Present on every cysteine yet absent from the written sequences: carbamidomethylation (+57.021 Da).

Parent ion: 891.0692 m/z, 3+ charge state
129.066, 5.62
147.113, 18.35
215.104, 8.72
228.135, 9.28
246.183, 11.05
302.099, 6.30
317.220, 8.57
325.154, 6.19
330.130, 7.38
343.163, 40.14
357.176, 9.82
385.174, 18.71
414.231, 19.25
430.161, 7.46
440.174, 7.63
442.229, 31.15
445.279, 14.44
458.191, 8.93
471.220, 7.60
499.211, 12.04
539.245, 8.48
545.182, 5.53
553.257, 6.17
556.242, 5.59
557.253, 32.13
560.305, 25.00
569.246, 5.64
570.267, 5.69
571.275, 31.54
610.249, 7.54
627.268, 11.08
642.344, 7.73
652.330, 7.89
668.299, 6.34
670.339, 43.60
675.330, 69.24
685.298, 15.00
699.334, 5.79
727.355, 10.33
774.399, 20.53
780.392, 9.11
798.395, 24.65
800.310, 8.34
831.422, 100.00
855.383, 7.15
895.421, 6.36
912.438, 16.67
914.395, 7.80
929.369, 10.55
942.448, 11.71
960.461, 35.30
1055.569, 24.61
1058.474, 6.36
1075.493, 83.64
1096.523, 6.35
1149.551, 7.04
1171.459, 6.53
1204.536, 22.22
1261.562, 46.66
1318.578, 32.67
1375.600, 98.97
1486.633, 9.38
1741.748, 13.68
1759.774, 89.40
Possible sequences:
1. GAVDVDIGANPSAEGGGEDEGVDDQAVK (0.99)
PTMs: none
Elemental formula: C108H171N31O48
Precursor mass error: -1.3 ppm
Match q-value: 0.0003
Protein's organism: Cucumis melo
Ions assigned: [(831.422, "y8"), (1375.600, "y14"), (1759.774, "y18"), (1075.493, "y10"), (675.330, "y6"), (1261.562, "y12"), (670.339, "b7"), (343.163, "b4"), (960.461, "y9"), (1318.578, "y13"), (557.253, "b6"), (442.229, "b5"), (560.305, "y5"), (798.395, "b9"), (1204.536, "y11"), (774.399, "y7"), (385.174, "PSAE internal"), (147.113, "y1"), (912.438, "b10"), (445.279, "y4"), (1741.748, "y18-H2O"), (942.448, "y9-H2O"), (246.183, "y2"), (727.355, "b8"), (357.176, "DIGA internal"), (1486.633, "y15-H2O"), (228.135, "b3"), (780.392, "b9-H2O"), (458.191, "VDDQ internal"), (215.104, "VD internal"), (317.220, "y3"), (539.245, "b6-H2O"), (652.330, "b7-H2O"), (642.344, "a7"), (330.130, "DVD internal"), (1149.551, "b13-H2O"), (895.421, "b10-NH3"), (1058.474, "y10-NH3"), (1096.523, "b12"), (302.099, "GED internal"), (325.154, "b4-H2O"), (129.066, "b2")]

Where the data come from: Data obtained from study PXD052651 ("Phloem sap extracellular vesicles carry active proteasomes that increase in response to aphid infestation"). Organism of origin: Cucumis melo var. momordica. The study characterises the proteome of extracellular vesicles isolated from melon phloem sap and asks how it changes in response to aphid infestation. Vesicle samples from aphid-infested and non-infested plants were analysed; each run holds two pooled samples, with two runs per condition. Sample details: material: phloem sap extracellular vesicles. Proteolysis was carried out with trypsin. Acquisition was done on TripleTOF 5600.